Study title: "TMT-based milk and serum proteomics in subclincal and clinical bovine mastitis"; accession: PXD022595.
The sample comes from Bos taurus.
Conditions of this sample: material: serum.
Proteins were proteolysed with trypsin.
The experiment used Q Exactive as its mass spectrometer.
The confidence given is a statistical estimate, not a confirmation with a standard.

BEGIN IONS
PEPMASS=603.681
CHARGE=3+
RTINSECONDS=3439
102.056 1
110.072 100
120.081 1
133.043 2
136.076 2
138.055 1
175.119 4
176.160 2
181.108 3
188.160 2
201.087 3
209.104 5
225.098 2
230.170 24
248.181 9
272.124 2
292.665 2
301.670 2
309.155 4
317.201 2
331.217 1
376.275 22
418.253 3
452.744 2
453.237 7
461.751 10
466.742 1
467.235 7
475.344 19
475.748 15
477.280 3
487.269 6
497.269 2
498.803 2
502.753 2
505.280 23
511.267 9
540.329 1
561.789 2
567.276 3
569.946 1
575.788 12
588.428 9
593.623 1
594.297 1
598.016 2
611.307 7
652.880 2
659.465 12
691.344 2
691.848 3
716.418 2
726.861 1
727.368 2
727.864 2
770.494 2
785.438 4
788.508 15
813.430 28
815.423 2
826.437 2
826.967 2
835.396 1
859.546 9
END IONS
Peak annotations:
* 102.06 = imm(E)
* 110.07 = imm(H)
* 181.11 = int HA-CO
* 201.09 = int AE
* 209.10 = int HA
* 230.17 = whole tag
* 272.12 = int AEA
* 309.16 = int PPN
* 317.20 = b1
* 376.28 = y1
* 418.25 = b2
* 466.74 = b7-H2O 2+
* 467.24 = b7-NH3 2+
* 475.34 = y2
* 475.75 = b7 2+
* 487.27 = b3-H2O
* 498.80 = y7 2+
* 502.75 = b8-NH3 2+
* 505.28 = b3
* 511.27 = b8 2+
* 567.28 = b9-NH3 2+
* 575.79 = b9 2+
* 588.43 = y3
* 611.31 = b10 2+
* 652.88 = y10 2+
* 659.47 = y4
* 770.49 = y5-H2O
* 785.44 = a6
* 788.51 = y5
* 813.43 = b6
* 859.55 = y6
Match: [TMT6plex]-STSPPNHAEAIVK[TMT6plex] [secure, 99%]
Calculated monoisotopic mass: 1808.0198 Da
Share of listed intensity explained: 81%
Cleavages seen: 10 of 12
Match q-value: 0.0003
Source protein: Apolipoprotein B (APOB, E1BNR0)
Taxon: Bos taurus
Observed mass: 1808.021 Da